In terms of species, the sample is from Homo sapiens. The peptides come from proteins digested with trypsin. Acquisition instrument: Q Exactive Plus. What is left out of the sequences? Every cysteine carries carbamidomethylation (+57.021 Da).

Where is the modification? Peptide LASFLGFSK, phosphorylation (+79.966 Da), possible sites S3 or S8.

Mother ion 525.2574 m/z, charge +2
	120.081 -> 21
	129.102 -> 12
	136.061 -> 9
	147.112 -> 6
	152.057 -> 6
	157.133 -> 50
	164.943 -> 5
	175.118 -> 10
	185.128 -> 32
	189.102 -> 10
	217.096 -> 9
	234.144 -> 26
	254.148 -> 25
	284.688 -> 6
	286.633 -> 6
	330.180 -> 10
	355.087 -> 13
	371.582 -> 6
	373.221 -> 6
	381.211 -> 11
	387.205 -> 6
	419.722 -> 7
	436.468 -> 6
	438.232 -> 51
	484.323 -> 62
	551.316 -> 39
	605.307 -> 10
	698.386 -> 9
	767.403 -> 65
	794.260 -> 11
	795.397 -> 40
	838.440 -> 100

It is on S3, making the peptide LAS(ph)FLGFSK. Ion evidence (y2 at 234.144, y4 at 438.232 and y5 at 551.316) fits S3, not S8.

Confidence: near certain, 99%
Matched peaks: immonium F 120.081; y1-H2O 129.102; y1 147.112; a2 157.133; b2 185.128; y2 234.144; b3-H3PO4 254.148; y3 381.211; y8-H3PO4 2+ 419.722; y4 438.232; y5 551.316; y6 698.386; y7-H3PO4 767.403; y8-H3PO4 838.440